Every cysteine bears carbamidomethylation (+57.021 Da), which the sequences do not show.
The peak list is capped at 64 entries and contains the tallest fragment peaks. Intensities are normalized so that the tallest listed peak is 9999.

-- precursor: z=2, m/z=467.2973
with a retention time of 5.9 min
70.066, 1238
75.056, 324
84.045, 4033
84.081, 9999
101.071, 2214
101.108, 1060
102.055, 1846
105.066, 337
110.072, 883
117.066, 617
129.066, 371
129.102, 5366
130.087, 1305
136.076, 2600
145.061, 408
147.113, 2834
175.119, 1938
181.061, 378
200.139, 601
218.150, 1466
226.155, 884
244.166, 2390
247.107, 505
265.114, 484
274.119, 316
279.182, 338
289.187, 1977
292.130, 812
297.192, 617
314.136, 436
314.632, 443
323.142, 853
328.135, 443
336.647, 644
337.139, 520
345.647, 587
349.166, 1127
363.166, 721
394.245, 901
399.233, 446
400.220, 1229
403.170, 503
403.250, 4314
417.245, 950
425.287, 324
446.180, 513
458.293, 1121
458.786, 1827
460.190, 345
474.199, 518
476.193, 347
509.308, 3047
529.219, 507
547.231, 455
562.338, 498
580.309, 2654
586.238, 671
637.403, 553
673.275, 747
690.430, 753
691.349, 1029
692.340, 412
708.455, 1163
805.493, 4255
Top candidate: KPAKPPAPK [99%]
Modified residues: none; Molecular formula: C44H76N12O10; Bonds covered: 6 of 8; Neutral mass: 932.580 Da; Order not fixed by the main ion series: P5-A7
Assignments:
70.066, 1238 = imm P
75.056, 324 = unknown
84.045, 4033 = unknown
84.081, 9999 = imm K-NH3
101.071, 2214 = unknown
101.108, 1060 = a(1)
102.055, 1846 = unknown
105.066, 337 = unknown
110.072, 883 = unknown
117.066, 617 = unknown
129.066, 371 = unknown
129.102, 5366 = y(1)-H2O
130.087, 1305 = y(1)-NH3
136.076, 2600 = unknown
145.061, 408 = unknown
147.113, 2834 = y(1)
175.119, 1938 = unknown
181.061, 378 = unknown
200.139, 601 = unknown
218.150, 1466 = unknown
226.155, 884 = b(2)
244.166, 2390 = y(2)
247.107, 505 = unknown
265.114, 484 = unknown
274.119, 316 = unknown
279.182, 338 = b(3)-H2O
289.187, 1977 = unknown
292.130, 812 = unknown
297.192, 617 = b(3)
314.136, 436 = unknown
314.632, 443 = unknown
323.142, 853 = unknown
328.135, 443 = unknown
336.647, 644 = unknown
337.139, 520 = unknown
345.647, 587 = unknown
349.166, 1127 = unknown
363.166, 721 = unknown
394.245, 901 = b(8)²⁺
399.233, 446 = unknown
400.220, 1229 = unknown
403.170, 503 = unknown
403.250, 4314 = y(8)²⁺
417.245, 950 = unknown
425.287, 324 = b(4)
446.180, 513 = unknown
458.293, 1121 = prec-H2O²⁺
458.786, 1827 = prec-NH3²⁺
460.190, 345 = unknown
474.199, 518 = unknown
476.193, 347 = unknown
509.308, 3047 = y(5)
529.219, 507 = unknown
547.231, 455 = unknown
562.338, 498 = int(PAKPPA)
580.309, 2654 = unknown
586.238, 671 = unknown
637.403, 553 = y(6)
673.275, 747 = unknown
690.430, 753 = b(7)
691.349, 1029 = unknown
692.340, 412 = unknown
708.455, 1163 = unknown
805.493, 4255 = y(8)

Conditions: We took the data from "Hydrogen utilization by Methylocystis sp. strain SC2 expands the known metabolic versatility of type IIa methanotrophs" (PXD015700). The sample comes from Methylocystis hydrogenophila. Sample conditions: strain: SC2; material: cells. The protease used was trypsin. MS used: Q Exactive.